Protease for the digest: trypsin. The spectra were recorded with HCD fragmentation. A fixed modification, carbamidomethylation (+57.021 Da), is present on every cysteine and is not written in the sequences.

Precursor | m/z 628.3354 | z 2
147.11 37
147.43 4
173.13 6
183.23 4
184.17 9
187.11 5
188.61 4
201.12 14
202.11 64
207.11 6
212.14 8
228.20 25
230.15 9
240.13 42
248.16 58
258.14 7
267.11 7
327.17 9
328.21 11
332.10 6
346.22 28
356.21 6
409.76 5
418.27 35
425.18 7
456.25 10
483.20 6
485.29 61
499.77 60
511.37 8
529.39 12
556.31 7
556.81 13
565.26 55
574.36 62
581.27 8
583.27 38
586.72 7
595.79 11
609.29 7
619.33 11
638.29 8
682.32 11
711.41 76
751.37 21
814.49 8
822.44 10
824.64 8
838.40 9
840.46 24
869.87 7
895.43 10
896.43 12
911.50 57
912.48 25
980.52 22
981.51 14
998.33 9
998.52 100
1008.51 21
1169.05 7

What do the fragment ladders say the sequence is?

For precursor m/z 628.3354 and charge 2+: neutral mass 1254.656 Da.

We read the y series from the C-terminus, starting from water plus a proton (19.018):
y1 147.11: +128.09 = K
y2 248.16: +101.05 = T
y4 418.27: +170.11 = a gap that could be A + V, or G + L/I
y? 574.36: +156.09 = a gap that could be R, or G + V
y? 711.41: +137.05 = H
y? 840.46: +129.05 = E
y? 911.50: +71.04 = A
y? 998.52: +87.02 = S
Delta (MH+ - last y): 257.14 = a gap that could be E + K, or R + T

Reading the b ions from the N-terminus, with a proton (1.007) as the start:
b? 258.14: +257.13 = a gap that could be A + W, or E + K, or R + T
b? 682.32: +424.18 = a stretch that the mass alone does not identify
b? 838.40: +156.08 = a gap that could be G + V
b? 895.43: +57.03 = G
b? 1008.51: +113.08 = L/I
Step from the last b ion to MH+ less water: 229.14 = a gap that could be K + T

Result: (257.13 Da)SAEH(156.08 Da)GLTK, incomplete where a mass is shown. Leu and Ile weigh the same, so both are written L.

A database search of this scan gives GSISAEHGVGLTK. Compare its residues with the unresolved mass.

257.13: GSI, 257.138 by calculation
156.08: GV, 156.090 by calculation
Whole peptide: calculated 1254.657 Da, measured 1254.656.

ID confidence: 99%
Ion assignments: [(147.11, "y1"), (248.16, "y2"), (418.27, "y4"), (574.36, "y6"), (711.41, "y7"), (356.21, "y7^2"), (840.46, "y8"), (911.50, "y9"), (456.25, "y9^2"), (998.52, "y10"), (499.77, "y10^2"), (556.31, "y11^2"), (258.14, "b3"), (682.32, "b7"), (838.40, "b9"), (895.43, "b10"), (1008.51, "b11"), (822.44, "y8-18"), (980.52, "y10-18"), (981.51, "y10-17"), (240.13, "b3-18"), (327.17, "b4-18"), (230.15, "a3"), (619.33, "precursor-18^2"), (173.13, "SI-28 internal"), (201.12, "SI internal"), (267.11, "EH internal"), (425.18, "SAEH internal")]